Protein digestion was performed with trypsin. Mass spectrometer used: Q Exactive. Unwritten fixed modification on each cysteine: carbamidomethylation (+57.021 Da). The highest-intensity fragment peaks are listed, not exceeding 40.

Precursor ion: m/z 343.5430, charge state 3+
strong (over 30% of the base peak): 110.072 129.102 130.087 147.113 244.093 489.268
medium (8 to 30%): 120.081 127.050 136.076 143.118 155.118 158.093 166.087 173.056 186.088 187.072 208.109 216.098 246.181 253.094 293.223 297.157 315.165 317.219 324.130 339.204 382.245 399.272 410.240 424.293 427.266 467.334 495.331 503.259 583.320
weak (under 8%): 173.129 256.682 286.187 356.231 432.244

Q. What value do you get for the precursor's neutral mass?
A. Neutral mass = 3 × (m/z − 1.00728) = 1027.607 Da.

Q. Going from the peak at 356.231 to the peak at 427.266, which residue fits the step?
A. The gap is 71.035, which matches alanine (A), residue mass 71.037.

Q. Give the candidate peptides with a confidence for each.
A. IKNALGDAVK (prob. 99%)

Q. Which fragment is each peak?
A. y1-H2O (129.102); y1-NH3 (130.087); y1 (147.113); internal GDA (244.093); y2 (246.181); y3 (317.219); b3-NH3 (339.204); b3 (356.231); a4 (399.272); b4-NH3 (410.240); b4 (427.266); y4 (432.244); y5 (489.268)